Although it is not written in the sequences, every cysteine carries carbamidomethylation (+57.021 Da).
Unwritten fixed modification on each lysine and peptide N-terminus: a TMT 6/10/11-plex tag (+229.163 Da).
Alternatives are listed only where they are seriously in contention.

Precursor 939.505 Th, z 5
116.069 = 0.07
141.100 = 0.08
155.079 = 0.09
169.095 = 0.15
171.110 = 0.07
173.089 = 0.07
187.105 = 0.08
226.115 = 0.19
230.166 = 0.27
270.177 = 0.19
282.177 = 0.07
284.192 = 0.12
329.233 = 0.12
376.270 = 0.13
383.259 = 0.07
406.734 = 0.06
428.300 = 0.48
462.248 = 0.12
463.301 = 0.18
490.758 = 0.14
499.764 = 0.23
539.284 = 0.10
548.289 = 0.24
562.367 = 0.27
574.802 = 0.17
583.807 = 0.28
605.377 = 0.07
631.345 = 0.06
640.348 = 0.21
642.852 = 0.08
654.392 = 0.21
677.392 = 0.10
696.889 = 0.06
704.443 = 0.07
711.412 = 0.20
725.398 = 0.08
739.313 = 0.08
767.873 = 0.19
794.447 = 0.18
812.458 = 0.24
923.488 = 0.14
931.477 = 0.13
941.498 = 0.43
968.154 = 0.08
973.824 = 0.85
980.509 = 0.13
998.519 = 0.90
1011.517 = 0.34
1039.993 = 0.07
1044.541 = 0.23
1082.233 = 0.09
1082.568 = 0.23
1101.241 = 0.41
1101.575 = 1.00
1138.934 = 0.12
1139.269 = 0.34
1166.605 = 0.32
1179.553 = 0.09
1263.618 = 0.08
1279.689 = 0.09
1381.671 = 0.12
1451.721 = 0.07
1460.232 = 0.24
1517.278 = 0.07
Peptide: VVPEGTEGPALLGLVLPSGKLETSLQDRDQGGSQEDVSK - secure, 99%
Chemical formula: C195[13C]12H345N50[15N]3O69; Calculated mass: 4692.5430 Da; Backbone bonds with an ion: 21 of 38; Source protein: Erythrocyte membrane protein band 4.1 like 1 (Epb41l1, E9PV14); Position in protein: 1045-1083; Protein's organism: Mus musculus; Precursor neutral mass: 4692.489 Da; Stretches of unproven order: P3-E4, P9-A10, P17-E22, T23-D27, R28-D29, Q30-E35
Fragment annotation: 141.100 (internal PA-CO); 155.079 (internal GP); 169.095 (internal PA); 171.110 (internal LG); 187.105 (internal VS); 226.115 (internal GPA); 230.166 (whole tag); 270.177 (internal GLV); 282.177 (internal PAL); 284.192 (internal LLG); 329.233 (b1); 376.270 (y1); 383.259 (internal LGLV); 428.300 (b2); 463.301 (y2); 562.367 (y3); 654.392 (b4); 677.392 (y4); 711.412 (b5); 767.873 (y12 2+); 794.447 (b6-H2O); 812.458 (b6); 923.488 (b7-H2O); 941.498 (b7); 973.824 (y23 3+); 980.509 (b8-H2O); 998.519 (b8); 1011.517 (y24 3+); 1039.993 (y17 2+); 1044.541 (y25 3+); 1082.233 (y26 3+); 1082.568 (y26 3+ iso1); 1101.241 (y27 3+); 1101.575 (y27 3+ iso1); 1138.934 (y28 3+); 1139.269 (y28 3+ iso1); 1166.605 (b10); 1263.618 (y10); 1279.689 (b11); 1451.721 (y23-NH3 2+); 1460.232 (y23 2+)

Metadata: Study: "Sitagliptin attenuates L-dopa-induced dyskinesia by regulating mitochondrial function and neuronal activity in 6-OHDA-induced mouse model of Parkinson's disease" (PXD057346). The analysed material came from Mus musculus. Sample details: run type: fraction series; material: striatum; mixed conditions: vehicle + L-dopa and sitagliptin + L-dopa; fraction: fraction 11. Cleaved with trypsin. The instrument in this experiment was Orbitrap Exploris 240; ions were fragmented by HCD.